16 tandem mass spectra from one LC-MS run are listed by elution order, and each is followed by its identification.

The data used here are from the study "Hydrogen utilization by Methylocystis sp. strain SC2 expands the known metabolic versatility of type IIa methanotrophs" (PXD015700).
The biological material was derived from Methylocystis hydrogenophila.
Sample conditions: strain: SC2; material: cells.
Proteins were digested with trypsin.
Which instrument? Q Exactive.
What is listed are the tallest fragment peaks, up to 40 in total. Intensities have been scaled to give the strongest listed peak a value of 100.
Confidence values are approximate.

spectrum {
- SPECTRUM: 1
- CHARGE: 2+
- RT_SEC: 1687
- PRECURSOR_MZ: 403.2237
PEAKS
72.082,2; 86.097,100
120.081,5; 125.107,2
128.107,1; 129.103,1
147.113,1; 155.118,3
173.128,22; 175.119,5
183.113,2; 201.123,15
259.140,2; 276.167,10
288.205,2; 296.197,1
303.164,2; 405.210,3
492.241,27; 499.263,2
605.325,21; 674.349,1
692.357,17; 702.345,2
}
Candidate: LSISETR
Match confidence: 0.99
Modified residues: none | Calculated mass: 804.4341 Da | Bonds covered: 6 of 6 | Observed mass: 804.433 Da | Order not shown by the fragments: none
Marked peaks: 86.097 (L/I immonium); 173.128 (a2); 175.119 (y1); 183.113 (b2-H2O); 201.123 (b2); 259.140 (y2-NH3); 276.167 (y2); 296.197 (b3-H2O); 303.164 (y5++); 405.210 (y3); 492.241 (y4); 605.325 (y5); 674.349 (y6-H2O); 692.357 (y6)

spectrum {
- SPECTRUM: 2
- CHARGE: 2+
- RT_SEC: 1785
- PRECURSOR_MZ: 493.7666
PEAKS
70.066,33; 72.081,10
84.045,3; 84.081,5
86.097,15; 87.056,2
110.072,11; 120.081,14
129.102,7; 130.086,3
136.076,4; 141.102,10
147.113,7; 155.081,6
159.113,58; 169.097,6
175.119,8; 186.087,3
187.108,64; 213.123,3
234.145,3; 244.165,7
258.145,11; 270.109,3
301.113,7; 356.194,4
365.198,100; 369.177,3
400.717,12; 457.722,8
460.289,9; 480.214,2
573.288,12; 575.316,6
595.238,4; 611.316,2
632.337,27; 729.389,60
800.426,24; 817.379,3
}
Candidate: SVAPGDTLAR
Match confidence: 0.99
Modified residues: none | Calculated mass: 985.5193 Da | Bonds covered: 6 of 9 | Observed mass: 985.519 Da | Order not shown by the fragments: S1-V2, T7-A9
Marked peaks: 70.066 (P immonium); 72.081 (V immonium); 86.097 (L/I immonium); 155.081 (int. PG); 159.113 (a2); 169.097 (b2-H2O); 175.119 (y1); 187.108 (b2); 258.145 (b3); 270.109 (int. PGD); 356.194 (y7-H2O++); 365.198 (y7++); 400.717 (y8++); 460.289 (y4); 575.316 (y5); 632.337 (y6); 729.389 (y7); 800.426 (y8)

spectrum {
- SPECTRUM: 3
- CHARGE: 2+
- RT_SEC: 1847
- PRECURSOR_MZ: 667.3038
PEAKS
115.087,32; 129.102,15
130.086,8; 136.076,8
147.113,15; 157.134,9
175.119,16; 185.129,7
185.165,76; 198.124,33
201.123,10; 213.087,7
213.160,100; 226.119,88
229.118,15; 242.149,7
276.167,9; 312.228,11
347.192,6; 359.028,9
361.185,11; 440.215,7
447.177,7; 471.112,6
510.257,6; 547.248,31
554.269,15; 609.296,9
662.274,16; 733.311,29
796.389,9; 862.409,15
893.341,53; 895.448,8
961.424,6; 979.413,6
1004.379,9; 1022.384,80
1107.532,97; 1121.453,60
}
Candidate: VLVEC(+57.02)ADGEGER
Match confidence: 0.99
Modified residues: carbamidomethylation on C5 | Calculated mass: 1332.5980 Da | Bonds covered: 8 of 11 | Observed mass: 1332.593 Da | Order not shown by the fragments: V1-L2, G8-E9, G10-E11
Marked peaks: 175.119 (y1); 185.165 (a2); 201.123 (int. VE-CO); 213.160 (b2); 229.118 (int. VE); 312.228 (b3); 361.185 (y3); 447.177 (y8++); 547.248 (y5); 662.274 (y6); 733.311 (y7); 893.341 (y8); 1004.379 (y9-H2O); 1022.384 (y9); 1121.453 (y10)

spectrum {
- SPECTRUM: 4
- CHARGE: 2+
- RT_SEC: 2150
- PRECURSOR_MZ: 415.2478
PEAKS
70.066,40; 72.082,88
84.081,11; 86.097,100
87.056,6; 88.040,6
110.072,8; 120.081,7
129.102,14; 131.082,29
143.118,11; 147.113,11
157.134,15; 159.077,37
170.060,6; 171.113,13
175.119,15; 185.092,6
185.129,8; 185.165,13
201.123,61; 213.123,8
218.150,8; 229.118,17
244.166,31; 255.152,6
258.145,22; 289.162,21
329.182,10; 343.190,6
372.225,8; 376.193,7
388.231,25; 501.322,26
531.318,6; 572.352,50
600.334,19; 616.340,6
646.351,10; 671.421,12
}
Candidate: SAVALVGGR
Match confidence: 0.99
Modified residues: none | Calculated mass: 828.4818 Da | Bonds covered: 6 of 8 | Observed mass: 828.481 Da | Order not shown by the fragments: S1-A2
Marked peaks: 72.082 (V immonium); 86.097 (L/I immonium); 131.082 (a2); 143.118 (int. AV-CO); 157.134 (int. AL-CO); 159.077 (b2); 171.113 (int. AV); 175.119 (y1); 185.129 (int. AL); 258.145 (b3); 289.162 (y3); 329.182 (b4); 388.231 (y4); 572.352 (y6); 671.421 (y7)

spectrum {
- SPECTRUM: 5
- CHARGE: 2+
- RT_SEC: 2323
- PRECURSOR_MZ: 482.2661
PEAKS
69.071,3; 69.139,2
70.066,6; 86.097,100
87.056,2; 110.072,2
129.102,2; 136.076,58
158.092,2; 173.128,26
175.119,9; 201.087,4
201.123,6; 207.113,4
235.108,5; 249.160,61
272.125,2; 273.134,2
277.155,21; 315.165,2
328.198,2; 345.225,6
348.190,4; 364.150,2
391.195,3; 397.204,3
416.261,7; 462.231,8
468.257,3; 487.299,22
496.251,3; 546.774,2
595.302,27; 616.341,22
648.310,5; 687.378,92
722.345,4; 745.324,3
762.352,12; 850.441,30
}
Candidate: IYAEAAGLR
Match confidence: 0.99
Modified residues: none | Calculated mass: 962.5185 Da | Bonds covered: 7 of 8 | Observed mass: 962.518 Da | Order not shown by the fragments: G7-L8
Marked peaks: 86.097 (L/I immonium); 136.076 (Y immonium); 158.092 (y1-NH3); 175.119 (y1); 201.087 (int. AE); 207.113 (int. YA-CO); 235.108 (int. YA); 249.160 (a2); 272.125 (int. AEA); 277.155 (b2); 328.198 (y3-NH3); 345.225 (y3); 348.190 (b3); 364.150 (int. YAE); 416.261 (y4); 487.299 (y5); 616.341 (y6); 687.378 (y7); 850.441 (y8)

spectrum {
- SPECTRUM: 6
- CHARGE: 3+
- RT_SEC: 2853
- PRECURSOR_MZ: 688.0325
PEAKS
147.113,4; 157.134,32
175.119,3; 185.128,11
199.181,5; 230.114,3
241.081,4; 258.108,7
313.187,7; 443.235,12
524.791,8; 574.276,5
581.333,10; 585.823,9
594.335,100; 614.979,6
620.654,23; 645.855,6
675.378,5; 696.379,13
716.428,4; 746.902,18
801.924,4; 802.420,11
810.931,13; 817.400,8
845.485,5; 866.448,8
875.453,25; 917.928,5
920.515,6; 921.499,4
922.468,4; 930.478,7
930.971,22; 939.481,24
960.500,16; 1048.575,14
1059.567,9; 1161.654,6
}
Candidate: AIQEQTTELGASLQRSTTK
Match confidence: 0.99
Modified residues: none | Calculated mass: 2061.0702 Da | Bonds covered: 10 of 18 | Observed mass: 2061.076 Da | Order not shown by the fragments: A1-I2, G10-A11, S12-T18
Marked peaks: 147.113 (y1); 157.134 (a2); 185.128 (b2); 230.114 (int. QT); 258.108 (int. QE); 313.187 (b3); 524.791 (y10++); 581.333 (y11++); 645.855 (y12++); 696.379 (y13++); 746.902 (y14++); 801.924 (y15-H2O++); 802.420 (y15-NH3++); 810.931 (y15++); 866.448 (y16-H2O++); 875.453 (y16++); 920.515 (y8); 930.478 (y17-H2O++); 930.971 (y17-NH3++); 939.481 (y17++); 1048.575 (y10); 1161.654 (y11)

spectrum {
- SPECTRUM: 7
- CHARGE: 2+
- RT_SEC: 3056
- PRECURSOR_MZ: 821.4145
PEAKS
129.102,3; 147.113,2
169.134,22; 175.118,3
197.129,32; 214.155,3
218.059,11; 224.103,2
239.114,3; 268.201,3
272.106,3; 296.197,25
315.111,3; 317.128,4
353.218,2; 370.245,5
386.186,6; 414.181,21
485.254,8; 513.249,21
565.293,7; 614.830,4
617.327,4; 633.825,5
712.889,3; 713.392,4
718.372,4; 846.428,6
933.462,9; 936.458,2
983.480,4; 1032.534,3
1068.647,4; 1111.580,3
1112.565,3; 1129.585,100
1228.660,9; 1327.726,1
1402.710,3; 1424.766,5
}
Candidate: GC(+57.02)PVVPVSGATGQGLDK
Match confidence: 0.99
Modified residues: carbamidomethylation on C2 | Calculated mass: 1640.8192 Da | Bonds covered: 10 of 16 | Observed mass: 1640.814 Da | Order not shown by the fragments: G1-C2, G9-A10, G12-D16
Marked peaks: 129.102 (y1-H2O); 147.113 (y1); 169.134 (int. PV-CO); 197.129 (int. PV); 218.059 (b2); 296.197 (int. PVV); 315.111 (b3); 386.186 (a4); 414.181 (b4); 485.254 (a5); 513.249 (b5); 565.293 (y12++); 614.830 (y13++); 617.327 (y6); 712.889 (y15++); 713.392 (y15++ isotope); 718.372 (y7); 846.428 (y9); 933.462 (y10); 1032.534 (y11); 1111.580 (y12-H2O); 1112.565 (y12-NH3); 1129.585 (y12); 1228.660 (y13); 1327.726 (y14); 1424.766 (y15)

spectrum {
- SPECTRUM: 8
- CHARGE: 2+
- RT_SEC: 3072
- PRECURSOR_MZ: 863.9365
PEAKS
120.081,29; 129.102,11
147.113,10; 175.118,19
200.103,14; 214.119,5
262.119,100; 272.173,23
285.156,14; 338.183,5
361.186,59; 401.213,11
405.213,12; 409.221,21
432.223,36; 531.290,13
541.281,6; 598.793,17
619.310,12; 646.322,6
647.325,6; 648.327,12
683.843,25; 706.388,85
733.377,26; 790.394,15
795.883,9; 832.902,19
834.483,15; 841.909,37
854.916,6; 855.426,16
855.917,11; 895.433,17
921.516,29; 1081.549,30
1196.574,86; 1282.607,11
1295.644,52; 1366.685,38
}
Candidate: FNVAVDC(+57.02)SKPTVAYR
Match confidence: 0.90
Modified residues: carbamidomethylation on C7 | Calculated mass: 1725.8508 Da | Bonds covered: 12 of 14 | Observed mass: 1725.858 Da | Order not shown by the fragments: P10-V12
Marked peaks: 120.081 (F immonium); 175.118 (y1); 214.119 (int. NV); 262.119 (b2); 285.156 (int. NVA); 338.183 (y2); 361.186 (b3); 409.221 (y3); 432.223 (b4); 531.290 (b5); 541.281 (y9++); 598.793 (y10++); 646.322 (b6); 648.327 (y11++); 683.843 (y12++); 706.388 (y6); 733.377 (y13++); 790.394 (y14++); 834.483 (y7); 854.916 (precursor-H2O++); 855.426 (precursor-NH3++); 921.516 (y8); 1081.549 (y9); 1196.574 (y10); 1295.644 (y11); 1366.685 (y12)

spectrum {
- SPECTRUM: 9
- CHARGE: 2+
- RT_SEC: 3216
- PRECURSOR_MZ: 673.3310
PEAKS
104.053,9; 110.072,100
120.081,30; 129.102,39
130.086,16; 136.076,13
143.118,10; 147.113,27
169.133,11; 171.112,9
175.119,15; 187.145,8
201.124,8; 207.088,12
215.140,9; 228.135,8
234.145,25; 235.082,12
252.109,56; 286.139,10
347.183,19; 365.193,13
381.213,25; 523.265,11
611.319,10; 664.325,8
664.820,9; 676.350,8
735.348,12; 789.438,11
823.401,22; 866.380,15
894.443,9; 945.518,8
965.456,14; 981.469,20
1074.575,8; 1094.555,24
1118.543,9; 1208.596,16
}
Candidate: HNLSAPDMVFSK
Match confidence: 0.99
Modified residues: none | Calculated mass: 1344.6496 Da | Bonds covered: 10 of 11 | Observed mass: 1344.647 Da | Order not shown by the fragments: P6-D7
Marked peaks: 104.053 (M immonium); 110.072 (H immonium); 120.081 (F immonium); 129.102 (y1-H2O); 130.086 (y1-NH3); 147.113 (y1); 201.124 (int. LS); 228.135 (int. NL); 234.145 (y2); 235.082 (b2-NH3); 252.109 (b2); 347.183 (b3-H2O); 365.193 (b3); 381.213 (y3); 523.265 (b5); 611.319 (y5); 664.325 (precursor-H2O++); 664.820 (precursor-NH3++); 735.348 (b7); 823.401 (y7); 866.380 (b8); 894.443 (y8); 965.456 (b9); 981.469 (y9); 1094.555 (y10); 1208.596 (y11)

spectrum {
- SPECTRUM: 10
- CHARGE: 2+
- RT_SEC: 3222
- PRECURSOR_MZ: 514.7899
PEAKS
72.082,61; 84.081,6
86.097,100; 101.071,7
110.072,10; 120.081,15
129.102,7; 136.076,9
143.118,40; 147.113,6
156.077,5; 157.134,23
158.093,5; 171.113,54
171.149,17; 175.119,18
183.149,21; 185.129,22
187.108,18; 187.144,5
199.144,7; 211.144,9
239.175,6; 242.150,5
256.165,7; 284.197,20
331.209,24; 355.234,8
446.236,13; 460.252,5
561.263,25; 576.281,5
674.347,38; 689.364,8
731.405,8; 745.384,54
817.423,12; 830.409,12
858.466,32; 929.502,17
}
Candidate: VALAIDDGVR
Match confidence: 0.99
Modified residues: none | Calculated mass: 1027.5662 Da | Bonds covered: 8 of 9 | Observed mass: 1027.565 Da | Order not shown by the fragments: G8-V9
Marked peaks: 72.082 (V immonium); 86.097 (L/I immonium); 143.118 (a2); 157.134 (int. AL-CO); 158.093 (y1-NH3); 171.113 (b2); 175.119 (y1); 185.129 (int. AL); 256.165 (int. ALA); 284.197 (b3); 331.209 (y3); 355.234 (b4); 446.236 (y4); 561.263 (y5); 674.347 (y6); 745.384 (y7); 858.466 (y8); 929.502 (y9)

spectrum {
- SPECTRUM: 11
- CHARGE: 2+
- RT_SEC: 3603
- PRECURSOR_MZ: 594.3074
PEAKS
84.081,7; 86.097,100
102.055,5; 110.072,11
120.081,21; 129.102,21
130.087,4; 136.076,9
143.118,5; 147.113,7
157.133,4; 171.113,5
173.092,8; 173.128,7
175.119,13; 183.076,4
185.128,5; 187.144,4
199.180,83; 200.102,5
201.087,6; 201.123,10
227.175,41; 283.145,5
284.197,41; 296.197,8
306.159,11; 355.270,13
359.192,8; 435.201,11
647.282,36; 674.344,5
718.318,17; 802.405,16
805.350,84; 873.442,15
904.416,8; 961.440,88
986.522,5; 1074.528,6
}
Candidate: LLGVSAPDEMR
Match confidence: 0.99
Modified residues: none | Calculated mass: 1186.6016 Da | Bonds covered: 9 of 10 | Observed mass: 1186.600 Da | Order not shown by the fragments: P7-D8
Marked peaks: 86.097 (L/I immonium); 102.055 (E immonium); 143.118 (int. LG-CO); 171.113 (int. LG); 175.119 (y1); 199.180 (a2); 227.175 (b2); 284.197 (b3); 306.159 (y2); 435.201 (y3); 647.282 (y5); 718.318 (y6); 805.350 (y7); 904.416 (y8); 961.440 (y9); 1074.528 (y10)

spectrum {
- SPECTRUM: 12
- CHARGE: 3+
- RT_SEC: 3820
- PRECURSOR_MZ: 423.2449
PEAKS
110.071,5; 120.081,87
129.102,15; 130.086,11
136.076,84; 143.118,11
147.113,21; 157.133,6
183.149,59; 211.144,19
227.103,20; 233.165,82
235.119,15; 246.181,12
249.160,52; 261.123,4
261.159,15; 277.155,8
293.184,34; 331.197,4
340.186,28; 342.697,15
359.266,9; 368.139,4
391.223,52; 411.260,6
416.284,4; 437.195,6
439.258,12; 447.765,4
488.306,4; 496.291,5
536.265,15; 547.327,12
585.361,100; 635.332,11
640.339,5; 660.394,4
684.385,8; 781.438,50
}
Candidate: IYPLPHMAVVK
Match confidence: 0.99
Modified residues: none | Calculated mass: 1266.7159 Da | Bonds covered: 8 of 10 | Observed mass: 1266.713 Da | Order not shown by the fragments: I1-Y2, A8-V9
Marked peaks: 110.071 (H immonium); 129.102 (y1-H2O); 130.086 (y1-NH3); 136.076 (Y immonium); 147.113 (y1); 246.181 (y2); 249.160 (a2); 277.155 (b2); 331.197 (y9+++); 342.697 (y6++); 391.223 (y7++); 416.284 (y4); 437.195 (int. PHMA); 447.765 (y8++); 496.291 (y9++); 536.265 (int. PHMAV); 547.327 (y5); 635.332 (int. PHMAVV); 684.385 (y6); 781.438 (y7)

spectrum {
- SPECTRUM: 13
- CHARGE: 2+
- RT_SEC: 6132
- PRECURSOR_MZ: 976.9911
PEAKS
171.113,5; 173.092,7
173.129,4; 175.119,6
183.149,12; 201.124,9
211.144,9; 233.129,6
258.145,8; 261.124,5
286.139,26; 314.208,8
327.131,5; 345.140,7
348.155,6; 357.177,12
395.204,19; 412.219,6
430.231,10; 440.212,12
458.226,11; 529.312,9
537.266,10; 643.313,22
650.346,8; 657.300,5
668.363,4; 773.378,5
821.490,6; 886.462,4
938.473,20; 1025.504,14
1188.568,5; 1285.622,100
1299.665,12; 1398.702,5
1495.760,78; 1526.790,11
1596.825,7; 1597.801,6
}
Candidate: DGIATPIPYSPALFDYGR
Match confidence: 0.99
Modified residues: none | Calculated mass: 1951.9680 Da | Bonds covered: 11 of 17 | Observed mass: 1951.968 Da | Order not shown by the fragments: D1-I3, P11-L13, F14-D15, Y16-G17
Marked peaks: 171.113 (int. GI); 173.092 (int. AT); 175.119 (y1); 183.149 (int. PI-CO); 211.144 (int. PI); 233.129 (int. PY-CO); 258.145 (a3); 261.124 (int. PY); 286.139 (b3); 348.155 (int. PYS); 357.177 (b4); 395.204 (y3); 430.231 (a5); 440.212 (b5-H2O); 458.226 (b5); 537.266 (b6-H2O); 643.313 (y11++); 650.346 (b7-H2O); 657.300 (y5); 668.363 (b7); 938.473 (y8); 1025.504 (y9); 1188.568 (y10); 1285.622 (y11); 1398.702 (y12); 1495.760 (y13)

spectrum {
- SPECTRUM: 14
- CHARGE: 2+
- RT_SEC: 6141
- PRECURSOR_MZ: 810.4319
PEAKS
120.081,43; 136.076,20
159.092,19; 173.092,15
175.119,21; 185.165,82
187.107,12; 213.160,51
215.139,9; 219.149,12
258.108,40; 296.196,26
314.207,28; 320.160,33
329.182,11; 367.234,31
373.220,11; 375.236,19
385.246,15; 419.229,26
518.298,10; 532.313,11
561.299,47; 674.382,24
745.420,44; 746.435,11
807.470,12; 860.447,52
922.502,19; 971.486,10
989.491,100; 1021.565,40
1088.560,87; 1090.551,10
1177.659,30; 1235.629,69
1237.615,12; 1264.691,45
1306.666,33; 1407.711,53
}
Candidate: VITAFVEDAIGESLR
Match confidence: 0.99
Modified residues: none | Calculated mass: 1618.8566 Da | Bonds covered: 11 of 14 | Observed mass: 1618.849 Da | Order not shown by the fragments: V1-I2, G11-E12, S13-L14
Marked peaks: 120.081 (F immonium); 173.092 (int. TA); 175.119 (y1); 185.165 (a2); 213.160 (b2); 215.139 (int. IT); 296.196 (b3-H2O); 314.207 (b3); 320.160 (int. TAF); 367.234 (b4-H2O); 375.236 (y3); 385.246 (b4); 419.229 (int. TAFV); 532.313 (b5); 561.299 (y5); 674.382 (y6); 745.420 (y7); 860.447 (y8); 971.486 (y9-H2O); 989.491 (y9); 1088.560 (y10); 1235.629 (y11); 1306.666 (y12); 1407.711 (y13)

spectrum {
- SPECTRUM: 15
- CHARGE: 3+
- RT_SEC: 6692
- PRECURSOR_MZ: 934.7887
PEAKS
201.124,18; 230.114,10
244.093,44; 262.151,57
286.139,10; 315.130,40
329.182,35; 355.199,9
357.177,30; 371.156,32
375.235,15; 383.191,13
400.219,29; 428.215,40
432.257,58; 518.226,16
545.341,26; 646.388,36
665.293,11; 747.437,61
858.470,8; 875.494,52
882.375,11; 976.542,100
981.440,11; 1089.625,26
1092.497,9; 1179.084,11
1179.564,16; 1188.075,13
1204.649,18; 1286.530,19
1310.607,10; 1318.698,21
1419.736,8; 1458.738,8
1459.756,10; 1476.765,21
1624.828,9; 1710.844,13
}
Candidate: AGDIAPSADFFSFGTNDLTQTTLGISR
Match confidence: 0.99
Modified residues: none | Calculated mass: 2801.3508 Da | Bonds covered: 17 of 26 | Observed mass: 2801.344 Da | Order not shown by the fragments: A1-D3, P6-F11, S12-F13, S26-R27
Marked peaks: 201.124 (int. IS); 230.114 (int. TQ); 244.093 (b3); 262.151 (y2); 286.139 (int. GDI); 329.182 (a4); 357.177 (b4); 371.156 (int. PSAD); 375.235 (y3); 400.219 (a5); 428.215 (b5); 432.257 (y4); 518.226 (int. PSADF); 545.341 (y5); 646.388 (y6); 665.293 (int. PSADFF); 747.437 (y7); 858.470 (y8-NH3); 875.494 (y8); 976.542 (y9); 1089.625 (y10); 1092.497 (b11); 1179.084 (y22-H2O++); 1179.564 (y22-NH3++); 1188.075 (y22++); 1204.649 (y11); 1318.698 (y12); 1419.736 (y13); 1476.765 (y14)

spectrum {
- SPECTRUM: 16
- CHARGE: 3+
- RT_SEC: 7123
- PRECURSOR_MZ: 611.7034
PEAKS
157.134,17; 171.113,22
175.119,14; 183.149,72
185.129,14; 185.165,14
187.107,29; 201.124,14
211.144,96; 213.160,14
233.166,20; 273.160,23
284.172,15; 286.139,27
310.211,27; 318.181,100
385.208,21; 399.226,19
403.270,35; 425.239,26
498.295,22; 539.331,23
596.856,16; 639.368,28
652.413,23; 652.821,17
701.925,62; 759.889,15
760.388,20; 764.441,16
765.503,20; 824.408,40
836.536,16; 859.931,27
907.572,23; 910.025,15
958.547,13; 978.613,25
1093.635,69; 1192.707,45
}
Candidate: IGFIPLVDAAALLIAAHK
Match confidence: 0.99
Modified residues: none | Calculated mass: 1832.0924 Da | Bonds covered: 12 of 17 | Observed mass: 1832.088 Da | Order not shown by the fragments: I1-G2, P5-L6, I14-A16, H17-K18
Marked peaks: 171.113 (b2); 284.172 (y2); 286.139 (int. VDA); 310.211 (int. PLV); 318.181 (b3); 399.226 (int. LVDA); 425.239 (int. PLVD); 539.331 (y5); 596.856 (y12++); 652.413 (y6); 701.925 (y14++); 765.503 (y7); 836.536 (y8); 907.572 (y9); 978.613 (y10); 1093.635 (y11); 1192.707 (y12)